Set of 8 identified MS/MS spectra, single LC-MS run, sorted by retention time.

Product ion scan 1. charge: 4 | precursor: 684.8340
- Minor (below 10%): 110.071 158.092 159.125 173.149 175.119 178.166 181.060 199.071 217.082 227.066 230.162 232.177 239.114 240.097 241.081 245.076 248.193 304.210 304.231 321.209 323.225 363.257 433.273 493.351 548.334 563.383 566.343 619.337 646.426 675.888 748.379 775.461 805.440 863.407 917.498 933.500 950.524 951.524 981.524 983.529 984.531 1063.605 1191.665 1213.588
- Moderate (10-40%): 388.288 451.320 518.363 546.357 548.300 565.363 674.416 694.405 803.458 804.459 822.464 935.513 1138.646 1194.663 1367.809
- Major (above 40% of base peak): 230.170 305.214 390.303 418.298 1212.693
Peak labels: 451.32: y1, 566.34: y2, 433.27: b1, 548.30: b2, 619.34: b3, 748.38: b4, 863.41: b5, 548.33: y2-H2O, 305.21: intact tag
Proposed peptides: {"[TMTpro]-QDAEDEEDEEDEK[TMTpro]DK[TMTpro]": "90%"}

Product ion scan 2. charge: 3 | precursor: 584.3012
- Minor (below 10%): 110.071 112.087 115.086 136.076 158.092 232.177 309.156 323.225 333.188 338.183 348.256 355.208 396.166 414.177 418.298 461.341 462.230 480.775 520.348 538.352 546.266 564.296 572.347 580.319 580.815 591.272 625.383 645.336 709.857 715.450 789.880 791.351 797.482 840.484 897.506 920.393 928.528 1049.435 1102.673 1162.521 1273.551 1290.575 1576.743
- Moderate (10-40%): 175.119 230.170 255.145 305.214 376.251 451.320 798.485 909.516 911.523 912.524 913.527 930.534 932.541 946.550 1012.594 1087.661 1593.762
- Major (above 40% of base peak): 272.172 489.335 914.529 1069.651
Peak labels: 175.12: y1, 333.19: y3, 462.23: y4, 591.27: y5, 791.35: y7, 920.39: y8, 1049.44: y9, 1162.52: y10, 1290.58: y11, 480.78: b5++, 580.82: b7++, 645.34: b8++, 709.86: b9++, 158.09: y1-NH3, 1273.55: y11-NH3, 572.35: b2-NH3, 112.09: imm(R-NH3), 305.21: intact tag
Proposed peptides: {"[TMTpro]-RQLEEAEEEASR": "90%"}

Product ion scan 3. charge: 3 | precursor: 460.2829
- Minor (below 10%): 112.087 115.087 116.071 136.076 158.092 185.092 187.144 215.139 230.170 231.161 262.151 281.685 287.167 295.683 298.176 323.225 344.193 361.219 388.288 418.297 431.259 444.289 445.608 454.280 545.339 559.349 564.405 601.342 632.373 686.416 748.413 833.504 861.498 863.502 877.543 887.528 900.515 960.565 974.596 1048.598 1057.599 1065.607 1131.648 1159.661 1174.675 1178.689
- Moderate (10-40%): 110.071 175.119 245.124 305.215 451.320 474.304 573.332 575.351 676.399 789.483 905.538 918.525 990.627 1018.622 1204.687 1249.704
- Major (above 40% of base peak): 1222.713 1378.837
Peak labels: 175.12: y1, 262.15: y2, 361.22: y3, 474.30: y4, 575.35: y5, 676.40: y6, 789.48: y7, 918.53: y8, 231.16: b1++, 295.68: b2++, 905.54: b5, 1018.62: b6, 559.35: b7++, 158.09: y1-NH3, 245.12: y2-NH3, 344.19: y3-NH3, 900.52: y8-H2O, 573.33: b2-NH3, 287.17: b2-NH3++, 686.42: b3-NH3, 887.53: b5-H2O, 877.54: a5, 990.63: a6, 454.28: prec-H2O+++, 1378.84: prec, 112.09: imm(R-NH3), 305.22: intact tag
Proposed peptides: {"[TMTpro]-REITTLVSR": "99%"}

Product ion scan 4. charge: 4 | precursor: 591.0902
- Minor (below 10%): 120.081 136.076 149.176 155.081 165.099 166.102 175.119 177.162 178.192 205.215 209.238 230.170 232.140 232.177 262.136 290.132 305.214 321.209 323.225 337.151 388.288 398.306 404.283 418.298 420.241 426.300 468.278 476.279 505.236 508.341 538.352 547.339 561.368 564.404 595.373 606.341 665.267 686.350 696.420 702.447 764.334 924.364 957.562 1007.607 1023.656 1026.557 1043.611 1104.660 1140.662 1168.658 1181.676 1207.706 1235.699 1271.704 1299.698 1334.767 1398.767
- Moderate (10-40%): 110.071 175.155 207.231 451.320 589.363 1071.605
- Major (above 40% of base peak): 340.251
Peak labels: 451.32: y1, 538.35: y2, 595.37: y3, 696.42: y4, 957.56: b5, 1071.61: b6, 1168.66: b7, 1299.70: b8, 1398.77: b9, 1007.61: b6-CH4SO, 1104.66: b7-CH4SO, 1235.70: b8-CH4SO, 1334.77: b9-CH4SO, 1043.61: a6, 1140.66: a7, 1271.70: a8, 110.07: imm(H), 305.21: intact tag
Proposed peptides: {"[TMTpro]-RVHLM[Oxidation]NPMVPGLTGSK[TMTpro]": "98%"}

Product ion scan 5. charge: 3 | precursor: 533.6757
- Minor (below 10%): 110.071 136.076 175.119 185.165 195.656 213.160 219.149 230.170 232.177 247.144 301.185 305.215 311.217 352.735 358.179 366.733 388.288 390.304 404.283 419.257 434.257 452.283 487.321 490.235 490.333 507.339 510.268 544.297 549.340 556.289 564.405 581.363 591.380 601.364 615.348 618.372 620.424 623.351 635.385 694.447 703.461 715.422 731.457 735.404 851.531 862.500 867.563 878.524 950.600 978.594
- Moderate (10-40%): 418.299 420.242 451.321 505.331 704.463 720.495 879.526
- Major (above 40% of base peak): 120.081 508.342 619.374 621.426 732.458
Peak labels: 451.32: y1, 508.34: y2, 621.43: y3, 311.22: y3++, 720.50: y4, 867.56: y5, 418.30: b1, 505.33: b2, 619.37: b3, 732.46: b4, 879.53: b5, 978.59: b6, 490.33: y2-H2O, 487.32: b2-H2O, 601.36: b3-H2O, 862.50: b5-NH3, 390.30: a1, 591.38: a3, 704.46: a4, 851.53: a5, 950.60: a6, 185.17: internal VI-CO, 213.16: internal VI, 219.15: internal FV-CO, 247.14: internal FV, 120.08: imm(F), 305.22: intact tag
Proposed peptides: {"[TMTpro]-LSNIFVIGK[TMTpro]": "99%"}

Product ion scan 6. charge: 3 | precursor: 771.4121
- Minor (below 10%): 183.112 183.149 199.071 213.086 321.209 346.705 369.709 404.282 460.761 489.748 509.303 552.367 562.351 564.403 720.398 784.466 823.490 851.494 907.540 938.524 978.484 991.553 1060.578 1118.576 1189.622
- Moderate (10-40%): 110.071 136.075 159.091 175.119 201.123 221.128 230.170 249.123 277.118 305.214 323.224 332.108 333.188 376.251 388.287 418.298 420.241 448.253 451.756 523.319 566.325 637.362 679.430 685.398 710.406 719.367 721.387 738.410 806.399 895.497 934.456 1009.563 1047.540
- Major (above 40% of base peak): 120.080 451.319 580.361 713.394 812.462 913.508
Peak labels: 451.32: y1, 580.36: y2, 679.43: y3, 907.54: y5, 509.30: b2, 566.33: b3, 713.39: b4, 812.46: b5, 913.51: b6, 1060.58: b7, 1189.62: b8, 562.35: y2-H2O, 895.50: b6-H2O, 685.40: a4, 784.47: a5, 183.11: internal VT-H2O, 201.12: internal VT, 221.13: internal TF-CO, 249.12: internal TF, 277.12: internal FE, 332.11: internal SED, 120.08: imm(F), 305.21: intact tag
Proposed peptides: {"[TMTpro]-GFGFVTFESEDIVEK[TMTpro]": "98%"}

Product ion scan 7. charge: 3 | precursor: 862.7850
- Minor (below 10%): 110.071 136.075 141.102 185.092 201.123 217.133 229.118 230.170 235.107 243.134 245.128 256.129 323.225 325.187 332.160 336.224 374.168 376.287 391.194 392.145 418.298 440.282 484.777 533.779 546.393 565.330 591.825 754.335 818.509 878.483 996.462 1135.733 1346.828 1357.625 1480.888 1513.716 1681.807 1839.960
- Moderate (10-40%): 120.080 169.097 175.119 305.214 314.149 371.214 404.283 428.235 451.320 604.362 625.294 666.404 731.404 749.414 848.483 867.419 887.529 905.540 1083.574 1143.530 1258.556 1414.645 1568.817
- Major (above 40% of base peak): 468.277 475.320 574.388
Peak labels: 175.12: y1, 391.19: y3, 625.29: y5, 754.34: y6, 867.42: y7, 996.46: y8, 1143.53: y9, 1258.56: y10, 1357.63: y11, 1414.65: y12, 1513.72: y13, 1681.81: y15, 404.28: b1, 475.32: b2, 574.39: b3, 818.51: b5, 905.54: b6, 374.17: y3-NH3, 887.53: b6-H2O, 376.29: a1, 546.39: a3, 141.10: internal PA-CO, 169.10: internal PA, 185.09: internal SP, 217.13: internal PF-CO, 235.11: internal FS, 243.13: internal EL, 245.13: internal PF, 256.13: internal SPA, 314.15: internal PFS-H2O, 325.19: internal PAVG, 332.16: internal PFS, 392.15: internal DFE, 120.08: imm(F), 305.21: intact tag
Proposed peptides: {"[TMTpro]-VAVPFSPAVGVDFELESFSER": "99%"}

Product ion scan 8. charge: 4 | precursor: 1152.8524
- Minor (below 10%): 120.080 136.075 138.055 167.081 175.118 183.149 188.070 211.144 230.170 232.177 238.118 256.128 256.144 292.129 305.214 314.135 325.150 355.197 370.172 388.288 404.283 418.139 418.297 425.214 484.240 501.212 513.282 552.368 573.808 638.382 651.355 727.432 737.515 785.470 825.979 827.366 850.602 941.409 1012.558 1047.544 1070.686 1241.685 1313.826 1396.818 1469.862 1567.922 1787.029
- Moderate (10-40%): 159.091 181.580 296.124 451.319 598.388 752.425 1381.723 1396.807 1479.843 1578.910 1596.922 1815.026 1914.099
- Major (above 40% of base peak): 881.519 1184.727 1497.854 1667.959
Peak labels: 451.32: y1, 598.39: y2, 881.52: y4, 1012.56: y5, 1381.72: y9, 737.52: b1, 850.60: b2, 1070.69: b4, 1184.73: b5, 1396.81: b7, 1497.85: b8, 1596.92: b9, 1667.96: b10, 1815.03: b11, 1914.10: b12, 1479.84: b8-H2O, 1578.91: b9-H2O, 1469.86: a8, 1787.03: a11, 183.15: internal PI-CO, 211.14: internal PI, 238.12: internal PSA-H2O, 256.13: internal PSA, 296.12: internal PDT-H2O, 314.14: internal PDT, 355.20: internal PISG, 370.17: internal PSAN, 418.14: internal GDNM, 484.24: internal PDTVA, 501.21: internal PSANM, 120.08: imm(F), 136.08: imm(Y), 159.09: imm(W), 305.21: intact tag
Proposed peptides: {"[TMTpro]-K[TMTpro]IGYNPDTVAFVPISGWNGDNMLEPSANMPWFK[TMTpro]": "90%"}

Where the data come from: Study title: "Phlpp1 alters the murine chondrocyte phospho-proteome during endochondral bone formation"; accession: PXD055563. Taxon: Mus musculus. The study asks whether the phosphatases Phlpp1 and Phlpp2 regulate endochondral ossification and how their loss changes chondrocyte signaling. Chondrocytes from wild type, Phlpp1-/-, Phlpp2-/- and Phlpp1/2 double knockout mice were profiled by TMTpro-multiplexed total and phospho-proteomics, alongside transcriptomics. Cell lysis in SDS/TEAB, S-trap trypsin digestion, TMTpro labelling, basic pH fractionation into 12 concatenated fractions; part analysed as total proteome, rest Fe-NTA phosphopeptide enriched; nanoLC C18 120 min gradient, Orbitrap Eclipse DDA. Experimental condition: material: chondrocytes; extract: total protein (unenriched); fraction: 06. Proteolytic enzyme: trypsin.